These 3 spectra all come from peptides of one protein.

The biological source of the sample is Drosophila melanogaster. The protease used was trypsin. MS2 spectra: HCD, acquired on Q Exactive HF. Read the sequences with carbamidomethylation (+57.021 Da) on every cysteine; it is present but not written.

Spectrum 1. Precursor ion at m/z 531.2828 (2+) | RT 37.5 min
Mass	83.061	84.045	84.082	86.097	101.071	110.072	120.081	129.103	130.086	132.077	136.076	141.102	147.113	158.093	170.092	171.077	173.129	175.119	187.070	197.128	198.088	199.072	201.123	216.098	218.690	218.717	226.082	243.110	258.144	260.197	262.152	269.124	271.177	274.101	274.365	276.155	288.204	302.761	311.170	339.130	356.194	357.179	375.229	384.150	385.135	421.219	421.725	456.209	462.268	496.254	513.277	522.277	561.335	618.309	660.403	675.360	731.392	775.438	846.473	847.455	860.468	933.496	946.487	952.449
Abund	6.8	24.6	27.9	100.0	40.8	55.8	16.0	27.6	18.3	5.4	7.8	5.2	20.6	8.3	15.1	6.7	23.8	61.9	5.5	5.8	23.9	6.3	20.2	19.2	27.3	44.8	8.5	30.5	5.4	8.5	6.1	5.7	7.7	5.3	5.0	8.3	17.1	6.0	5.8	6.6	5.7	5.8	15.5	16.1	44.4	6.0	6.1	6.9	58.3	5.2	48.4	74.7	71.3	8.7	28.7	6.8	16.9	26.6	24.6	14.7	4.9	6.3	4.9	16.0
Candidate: QSADVVSISR
Probability: 0.99
Next best: -
Ion assignments: imm. Q-NH3 84.045, imm. L/I 86.097, a1 101.071, y1-NH3 158.093, int. SI-CO 173.129, y1 175.119, int. AD 187.070, b2-H2O 198.088, b2-NH3 199.072, int. SI 201.123, b2 216.098, y2 262.152, b3-H2O 269.124, y3 375.229, b4-H2O 384.150, b4-NH3 385.135, y4 462.268, precursor-H2O^2+ 522.277, y5 561.335, y6 660.403, y7 775.438, y8 846.473, y9 933.496

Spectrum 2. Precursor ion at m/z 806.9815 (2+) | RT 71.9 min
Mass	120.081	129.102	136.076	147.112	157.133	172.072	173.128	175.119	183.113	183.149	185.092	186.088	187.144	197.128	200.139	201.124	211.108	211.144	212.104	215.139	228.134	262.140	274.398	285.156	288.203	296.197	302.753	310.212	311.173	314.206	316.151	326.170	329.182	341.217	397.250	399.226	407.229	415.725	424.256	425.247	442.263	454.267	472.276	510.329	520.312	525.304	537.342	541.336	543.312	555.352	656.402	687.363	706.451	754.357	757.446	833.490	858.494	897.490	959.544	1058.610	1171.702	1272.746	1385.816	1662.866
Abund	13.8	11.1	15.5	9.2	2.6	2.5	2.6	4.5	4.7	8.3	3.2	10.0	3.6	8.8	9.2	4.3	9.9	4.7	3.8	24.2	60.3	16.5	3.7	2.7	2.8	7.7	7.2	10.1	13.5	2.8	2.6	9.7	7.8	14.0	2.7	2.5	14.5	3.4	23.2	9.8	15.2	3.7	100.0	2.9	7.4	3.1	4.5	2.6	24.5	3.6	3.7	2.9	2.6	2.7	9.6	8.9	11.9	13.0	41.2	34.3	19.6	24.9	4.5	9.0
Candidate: LNLTLVTTTLAPLDK
Probability: 0.99
Next best: -
Ion assignments: y1-H2O 129.102, y1 147.112, int. VT-CO 173.128, int. VT-H2O 183.113, int. PL-CO 183.149, int. LT-CO 187.144, int. LT-H2O 197.128, a2 200.139, int. VT 201.124, b2-NH3 211.108, int. PL 211.144, int. LT 215.139, b2 228.134, y2 262.140, int. TLV-H2O 296.197, int. NLT-H2O 311.173, int. TLV 314.206, int. PLD 326.170, int. NLT 329.182, b3 341.217, b4-H2O 424.256, b4-NH3 425.247, b4 442.263, y4-H2O 454.267, y4 472.276, y5-H2O 525.304, b5-H2O 537.342, y5 543.312, b5 555.352, y6 656.402, y7 757.446, y8 858.494, y9 959.544, y10 1058.610, y11 1171.702, y12 1272.746, y13 1385.816

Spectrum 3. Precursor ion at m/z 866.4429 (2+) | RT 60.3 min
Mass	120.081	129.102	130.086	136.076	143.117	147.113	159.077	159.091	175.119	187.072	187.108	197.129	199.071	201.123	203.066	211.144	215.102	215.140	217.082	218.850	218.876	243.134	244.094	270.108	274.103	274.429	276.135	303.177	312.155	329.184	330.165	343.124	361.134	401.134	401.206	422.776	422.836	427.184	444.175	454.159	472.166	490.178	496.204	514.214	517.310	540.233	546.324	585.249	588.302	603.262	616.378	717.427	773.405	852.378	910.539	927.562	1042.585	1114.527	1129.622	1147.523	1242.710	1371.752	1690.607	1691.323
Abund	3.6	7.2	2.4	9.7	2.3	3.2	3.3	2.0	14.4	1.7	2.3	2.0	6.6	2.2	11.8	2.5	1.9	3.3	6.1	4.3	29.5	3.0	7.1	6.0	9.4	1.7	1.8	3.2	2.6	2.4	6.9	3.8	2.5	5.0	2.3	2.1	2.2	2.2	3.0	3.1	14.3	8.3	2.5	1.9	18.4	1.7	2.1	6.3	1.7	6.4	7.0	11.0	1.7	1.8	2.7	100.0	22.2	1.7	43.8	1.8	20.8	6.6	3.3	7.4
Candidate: SDASELSDPLTVTLQR
Probability: 0.99
Next best: -
Ion assignments: int. AS 159.077, y1 175.119, int. DA 187.072, int. LT-H2O 197.129, int. SE-H2O 199.071, int. LS 201.123, b2 203.066, int. PL 211.144, int. LT 215.140, int. SE 217.082, int. EL 243.134, b3 274.103, y2 303.177, int. SEL-H2O 312.155, int. SEL 330.165, b4-H2O 343.124, b4 361.134, int. ASEL 401.206, b5-H2O 472.166, b5 490.178, y4 517.310, b6-H2O 585.249, b6 603.262, y5 616.378, y6 717.427, y8-NH3 910.539, y8 927.562, y9 1042.585, y10 1129.622, y11 1242.710, y12 1371.752

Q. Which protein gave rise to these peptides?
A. Myomesin and myosin binding protein (MnM, Q9VZT8).

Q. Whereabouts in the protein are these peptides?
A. SDASELSDPLTVTLQR (117-132), LNLTLVTTTLAPLDK (535-549), QSADVVSISR (865-874).

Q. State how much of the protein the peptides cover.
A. That is 41 of 1443 residues, so 3%.